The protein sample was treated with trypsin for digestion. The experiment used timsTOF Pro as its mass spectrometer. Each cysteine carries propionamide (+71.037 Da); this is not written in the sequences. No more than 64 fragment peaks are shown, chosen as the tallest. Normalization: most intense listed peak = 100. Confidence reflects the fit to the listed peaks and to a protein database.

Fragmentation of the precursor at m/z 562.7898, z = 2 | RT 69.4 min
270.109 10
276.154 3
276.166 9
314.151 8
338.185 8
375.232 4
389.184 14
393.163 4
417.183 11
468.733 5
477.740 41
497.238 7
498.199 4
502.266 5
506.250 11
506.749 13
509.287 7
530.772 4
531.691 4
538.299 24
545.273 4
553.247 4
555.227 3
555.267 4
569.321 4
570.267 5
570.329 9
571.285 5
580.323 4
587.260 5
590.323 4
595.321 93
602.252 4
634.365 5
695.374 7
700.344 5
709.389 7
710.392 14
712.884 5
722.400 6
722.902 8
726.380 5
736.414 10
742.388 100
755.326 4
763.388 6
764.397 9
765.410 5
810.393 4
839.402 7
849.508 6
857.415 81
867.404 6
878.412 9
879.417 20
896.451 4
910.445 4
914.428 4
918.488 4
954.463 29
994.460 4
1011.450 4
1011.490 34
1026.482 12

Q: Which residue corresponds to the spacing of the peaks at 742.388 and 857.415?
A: The match is aspartate (D): gap 115.027, residue mass 115.027.

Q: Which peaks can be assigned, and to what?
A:
276.166  y2 +TR
375.232  y3 +V
538.299  y4 +Y
595.321  y5 +G
742.388  y6 +F
857.415  y7 +D
954.463  y8 +P
477.740  y8²⁺
1011.490  y9 +G
506.250  y9²⁺
839.402  y7-H2O
468.733  y8-H2O²⁺
994.460  y9-NH3
497.238  y9-H2O²⁺
270.109  int. GPD
506.749  y9²⁺ isotope

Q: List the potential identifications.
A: LGPDFGYVTR 0.99